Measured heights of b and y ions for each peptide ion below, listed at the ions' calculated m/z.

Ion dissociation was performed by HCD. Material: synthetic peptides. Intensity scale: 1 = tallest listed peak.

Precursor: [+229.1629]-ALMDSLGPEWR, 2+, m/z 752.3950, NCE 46
175.119;0.750 <y1>
301.207;0.980 <b1>
361.198;0.800 <y2>
414.291;0.550 <b2>
490.241;0.020 <y3>
545.332;0.200 <b3>
587.294;0.110 <y4>
644.315;0.140 <y5>
660.359;1.000 <b4>
747.391;0.510 <b5>
757.399;0.070 <y6>
844.431;0.470 <y7>
860.475;0.100 <b6>
917.496;0.180 <b7>
959.458;0.050 <y8>
1090.499;0.040 <y9>
1203.583;0.030 <y10>

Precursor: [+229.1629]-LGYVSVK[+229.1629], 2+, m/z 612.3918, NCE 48
343.254;0.580 <b1>
376.276;0.430 <y1>
400.276;1.000 <b2>
475.344;0.110 <y2>
562.376;0.230 <y3>
563.339;0.620 <b3>
661.445;0.070 <y4>
662.407;0.180 <b4>
749.440;0.100 <b5>

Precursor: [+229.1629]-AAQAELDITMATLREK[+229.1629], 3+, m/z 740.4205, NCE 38
301.207;0.280 <b1>
372.244;0.140 <b2>
376.276;1.000 <y1>
473.798;0.030 <y6++>
500.303;0.190 <b3>
505.318;0.140 <y2>
539.318;0.040 <y7++>
571.340;0.140 <b4>
589.842;0.070 <y8++>
646.384;0.550 <y9++>
700.383;0.280 <b5>
760.439;0.100 <y11++>
813.467;0.080 <b6>
824.961;0.040 <y12++>
860.479;0.110 <y13++>
875.551;0.050 <y5>
924.509;0.050 <y14++>
928.494;0.360 <b7>
946.588;0.080 <y6>
960.027;0.120 <y15++>
1041.578;0.060 <b8>
1077.629;0.050 <y7>
1178.677;0.090 <y8>
1291.760;0.040 <y9>

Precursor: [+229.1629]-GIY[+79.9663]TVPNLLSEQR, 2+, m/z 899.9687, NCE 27
175.119;0.360 <y1>
287.192;0.380 <b1>
303.178;0.570 <y2>
400.276;0.300 <b2>
432.220;0.110 <y3>
519.252;0.290 <y4>
632.336;0.170 <y5>
643.305;0.120 <b3>
744.353;0.160 <b4>
745.420;0.040 <y6>
843.422;1.000 <b5>
956.516;0.840 <y8>
1054.517;0.090 <b7>
1156.632;0.040 <y10>
1167.601;0.110 <b8>
1280.685;0.140 <b9>
1399.662;0.090 <y11>
1496.760;0.060 <b11>
1512.746;0.050 <y12>
1624.818;0.090 <b12>

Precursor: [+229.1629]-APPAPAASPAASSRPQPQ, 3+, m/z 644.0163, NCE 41
147.076;0.060 <y1>
244.129;0.330 <y2>
301.207;0.290 <b1>
398.260;0.100 <b2>
469.241;0.040 <y4>
519.770;0.020 <y10++>
566.350;1.000 <b4>
625.342;0.030 <y5>
712.374;0.060 <y6>
734.440;0.090 <b6>
799.406;0.140 <y7>
805.477;0.050 <b7>
870.443;0.210 <y8>
892.509;0.060 <b8>
941.480;0.180 <y9>
1038.533;0.310 <y10>
1125.565;0.050 <y11>
1196.602;0.030 <y12>

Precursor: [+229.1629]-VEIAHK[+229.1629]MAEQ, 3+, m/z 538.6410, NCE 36
147.076;0.298 <y1>
276.119;0.043 <y2>
329.239;0.085 <b1>
347.156;0.021 <y3>
390.234;0.681 <b5++>
458.281;0.447 <b2>
478.197;0.043 <y4>
486.760;0.106 <y6++>
522.279;0.043 <y7++>
568.863;0.617 <b6++>
571.365;0.468 <b3>
578.821;0.021 <y8++>
634.383;0.277 <b7++>
642.402;1.000 <b4>
669.902;0.255 <b8++>
734.423;0.298 <b9++>
779.461;0.043 <b5>
835.455;0.213 <y5>
972.513;0.064 <y6>
1043.551;0.021 <y7>

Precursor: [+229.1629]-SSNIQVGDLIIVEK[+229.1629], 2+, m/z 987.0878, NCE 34
317.202;0.280 <b1>
376.276;0.950 <y1>
404.234;0.210 <b2>
505.318;0.770 <y2>
518.277;0.670 <b3>
604.387;0.810 <y3>
631.361;0.690 <b4>
717.471;0.650 <y4>
759.420;1.000 <b5>
830.555;0.260 <y5>
858.488;0.700 <b6>
915.510;0.110 <b7>
943.639;0.520 <y6>
1030.537;0.670 <b8>
1058.666;0.080 <y7>
1115.687;0.540 <y8>
1143.621;0.260 <b9>
1214.756;0.200 <y9>
1256.705;0.280 <b10>
1342.814;0.160 <y10>
1369.789;0.150 <b11>
1455.898;0.040 <y11>
1468.857;0.090 <b12>
1569.941;0.030 <y12>
1597.900;0.050 <b13>
1656.973;0.020 <y13>

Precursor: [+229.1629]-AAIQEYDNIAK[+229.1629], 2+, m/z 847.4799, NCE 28
301.207;0.600 <b1>
372.244;0.820 <b2>
376.276;0.810 <y1>
447.313;0.780 <y2>
485.328;0.910 <b3>
560.397;0.160 <y3>
605.319;0.010 <y8++>
613.387;0.420 <b4>
674.440;1.000 <y4>
742.430;0.470 <b5>
789.467;0.230 <y5>
905.493;0.150 <b6>
952.530;0.300 <y6>
1020.520;0.550 <b7>
1081.573;0.230 <y7>
1134.563;0.170 <b8>
1209.631;0.310 <y8>
1247.647;0.190 <b9>
1318.684;0.150 <b10>
1322.715;0.150 <y9>
1393.752;0.140 <y10>

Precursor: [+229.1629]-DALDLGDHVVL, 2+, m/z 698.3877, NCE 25
467.298;0.020 <y4>
533.772;0.750 <b8++>
583.306;1.000 <b9++>
632.840;0.800 <b10++>
644.345;0.100 <b4>
752.430;0.030 <y7>
757.429;0.010 <b5>
929.478;0.080 <b7>
1066.537;0.020 <b8>

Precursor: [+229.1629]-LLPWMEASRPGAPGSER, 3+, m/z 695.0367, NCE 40
175.119;0.720 <y1>
273.138;0.020 <y5++>
304.162;0.050 <y2>
343.254;1.000 <b1>
385.693;0.040 <y8++>
391.194;0.010 <y3>
448.215;0.020 <y4>
456.338;0.860 <b2>
507.260;0.020 <y10++>
542.778;0.140 <y11++>
545.268;0.220 <y5>
553.391;0.060 <b3>
607.300;0.040 <y12++>
616.305;0.040 <y6>
657.366;0.030 <b9++>
672.820;0.030 <y13++>
673.326;0.130 <y7>
739.470;0.260 <b4>
765.860;0.040 <y14++>
770.379;0.590 <y8>
814.386;0.220 <y15++>
870.511;0.060 <b5>
870.928;0.030 <y16++>
954.996;0.040 <b16++>
999.553;0.040 <b6>
1070.591;0.030 <b7>

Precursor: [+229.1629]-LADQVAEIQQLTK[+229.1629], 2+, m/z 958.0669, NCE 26
376.276;0.333 <y1>
477.323;0.333 <y2>
529.318;1.000 <b3>
756.445;0.333 <b5>
846.525;0.333 <y5>
956.525;0.333 <b7>
1159.688;0.333 <y8>
1386.815;0.667 <y10>

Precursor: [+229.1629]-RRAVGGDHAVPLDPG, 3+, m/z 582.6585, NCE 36
173.092;1.000 <y2>
288.119;0.160 <y3>
386.271;0.020 <b1>
471.278;0.580 <b7++>
498.256;0.070 <y5>
539.807;0.260 <b8++>
575.326;0.610 <b9++>
624.860;0.530 <b10++>
673.386;0.070 <b11++>
729.928;0.070 <b12++>
787.442;0.520 <b13++>
941.548;0.090 <b7>

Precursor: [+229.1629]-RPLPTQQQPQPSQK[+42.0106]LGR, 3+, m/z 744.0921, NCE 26
175.119;0.020 <y1>
232.140;0.020 <y2>
386.271;0.050 <b1>
397.758;0.020 <b5++>
414.240;0.070 <y7++>
461.787;0.050 <b6++>
515.330;0.020 <y4>
525.817;0.180 <b7++>
526.796;0.210 <y9++>
589.846;1.000 <b8++>
596.408;0.030 <b3>
638.372;0.050 <b9++>
702.401;0.410 <b10++>
730.421;0.070 <y6>
817.934;0.020 <y14++>
827.473;0.410 <y7>
922.567;0.040 <b6>
923.003;0.020 <y16++>
943.526;0.020 <b14++>
955.532;0.030 <y8>
1000.068;0.020 <b15++>
1050.626;0.040 <b7>
1052.585;0.450 <y9>
1178.684;0.110 <b8>
1180.643;0.030 <y10>